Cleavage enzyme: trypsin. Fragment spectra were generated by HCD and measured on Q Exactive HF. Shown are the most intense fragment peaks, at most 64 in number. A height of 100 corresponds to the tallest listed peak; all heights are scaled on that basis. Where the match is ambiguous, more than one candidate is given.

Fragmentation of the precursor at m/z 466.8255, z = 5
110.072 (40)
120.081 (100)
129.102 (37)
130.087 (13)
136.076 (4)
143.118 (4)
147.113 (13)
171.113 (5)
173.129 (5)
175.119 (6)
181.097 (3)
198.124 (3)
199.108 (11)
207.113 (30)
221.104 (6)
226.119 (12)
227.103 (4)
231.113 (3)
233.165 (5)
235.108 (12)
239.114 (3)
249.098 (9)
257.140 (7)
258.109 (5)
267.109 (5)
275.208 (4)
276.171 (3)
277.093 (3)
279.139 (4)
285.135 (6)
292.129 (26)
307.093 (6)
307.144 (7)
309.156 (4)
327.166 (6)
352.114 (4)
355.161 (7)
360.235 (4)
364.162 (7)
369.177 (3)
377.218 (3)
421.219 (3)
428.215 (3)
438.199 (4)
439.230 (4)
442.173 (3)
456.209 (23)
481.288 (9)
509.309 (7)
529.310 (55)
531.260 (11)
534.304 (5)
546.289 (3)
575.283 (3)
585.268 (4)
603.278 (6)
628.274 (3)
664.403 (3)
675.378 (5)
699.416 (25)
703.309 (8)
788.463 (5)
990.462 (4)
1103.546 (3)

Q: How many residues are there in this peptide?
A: Number of residues: 19.

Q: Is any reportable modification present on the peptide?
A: None.

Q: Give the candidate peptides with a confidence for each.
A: TPQEFNPEHFLDDNHSFKK
Conf.: very high, 99%

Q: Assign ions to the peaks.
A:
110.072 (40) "imm H"
120.081 (100) "imm F"
129.102 (37) "y1-H2O"
130.087 (13) "y1-NH3"
136.076 (4) "unknown"
143.118 (4) "unknown"
147.113 (13) "y1"
171.113 (5) "a2"
173.129 (5) "unknown"
175.119 (6) "unknown"
181.097 (3) "b2-H2O"
198.124 (3) "unknown"
199.108 (11) "b2"
207.113 (30) "unknown"
221.104 (6) "unknown"
226.119 (12) "unknown"
227.103 (4) "unknown"
231.113 (3) "unknown"
233.165 (5) "unknown"
235.108 (12) "unknown"
239.114 (3) "unknown"
249.098 (9) "unknown"
257.140 (7) "unknown"
258.109 (5) "unknown"
267.109 (5) "unknown"
275.208 (4) "y2"
276.171 (3) "unknown"
277.093 (3) "unknown"
279.139 (4) "unknown"
285.135 (6) "unknown"
292.129 (26) "unknown"
307.093 (6) "unknown"
307.144 (7) "unknown"
309.156 (4) "b3-H2O"
327.166 (6) "b3"
352.114 (4) "unknown"
355.161 (7) "int. PQE"
360.235 (4) "unknown"
364.162 (7) "int. PEH"
369.177 (3) "unknown"
377.218 (3) "unknown"
421.219 (3) "unknown"
428.215 (3) "a4"
438.199 (4) "b4-H2O"
439.230 (4) "unknown"
442.173 (3) "unknown"
456.209 (23) "b4"
481.288 (9) "unknown"
509.309 (7) "y4"
529.310 (55) "unknown"
531.260 (11) "unknown"
534.304 (5) "unknown"
546.289 (3) "unknown"
575.283 (3) "a5"
585.268 (4) "b5-H2O"
603.278 (6) "b5"
628.274 (3) "unknown"
664.403 (3) "unknown"
675.378 (5) "unknown"
699.416 (25) "unknown"
703.309 (8) "unknown"
788.463 (5) "unknown"
990.462 (4) "y8"
1103.546 (3) "y9"

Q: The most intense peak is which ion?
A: Ion imm F is the peak at m/z 120.081: the immonium ion of phenylalanine.

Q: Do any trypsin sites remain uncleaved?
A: Missed cleavage count: 1; located after K18.

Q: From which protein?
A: Cytochrome P450 2F2 (Cyp2f2, P33267), residues 404 to 422.

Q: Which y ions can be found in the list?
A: y1, y2, y4, y8 and y9.